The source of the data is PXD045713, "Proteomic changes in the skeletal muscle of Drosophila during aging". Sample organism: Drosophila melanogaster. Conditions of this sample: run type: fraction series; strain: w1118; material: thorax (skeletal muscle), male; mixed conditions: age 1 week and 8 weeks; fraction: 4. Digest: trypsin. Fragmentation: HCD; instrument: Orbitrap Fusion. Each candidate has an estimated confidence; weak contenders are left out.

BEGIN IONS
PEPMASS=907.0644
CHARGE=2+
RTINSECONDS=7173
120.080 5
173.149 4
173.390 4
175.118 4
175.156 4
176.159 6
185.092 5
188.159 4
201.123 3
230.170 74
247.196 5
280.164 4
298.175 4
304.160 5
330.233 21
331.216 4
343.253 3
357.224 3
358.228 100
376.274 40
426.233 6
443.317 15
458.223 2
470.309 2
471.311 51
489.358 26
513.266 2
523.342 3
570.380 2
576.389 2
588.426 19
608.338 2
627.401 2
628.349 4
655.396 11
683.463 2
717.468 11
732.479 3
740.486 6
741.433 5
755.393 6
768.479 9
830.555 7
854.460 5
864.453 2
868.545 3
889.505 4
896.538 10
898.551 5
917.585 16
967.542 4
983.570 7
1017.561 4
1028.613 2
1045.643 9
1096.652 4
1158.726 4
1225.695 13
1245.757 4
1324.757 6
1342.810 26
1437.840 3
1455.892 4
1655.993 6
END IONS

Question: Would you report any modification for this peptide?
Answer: Yes, the peptide bears a TMT 6/10/11-plex tag on the N-terminus and a TMT 6/10/11-plex tag on K12.

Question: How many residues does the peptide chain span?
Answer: Its length is 12 residues.

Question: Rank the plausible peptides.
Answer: (+229.16)-QLPSLQSLEVLK(+229.16) [confident]

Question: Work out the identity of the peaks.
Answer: 358.228 b1, 230.170 whole tag, 471.311 b2, 376.274 y1, 489.358 y2, 1342.810 y10, 330.233 a1, 588.426 y3, 917.585 y6, 443.317 a2, 1225.695 b9, 717.468 y4, 655.396 b4, 896.538 b6, 1045.643 y7, 768.479 b5, 830.555 y5, 983.570 b7, 426.233 internal PSLQ, 740.486 a5, 1324.757 b10, 898.551 prec-NH3²⁺, 185.092 internal PS, 1455.892 y11, 1096.652 b8, 1158.726 y8, 280.164 internal LPS-H2O, 1245.757 y9, 298.175 internal LPS, 868.545 a6, 1437.840 b11, 201.123 internal SL, 458.223 internal QSLE, 513.266 internal PSLQS, 1028.613 y7-NH3, 627.401 a4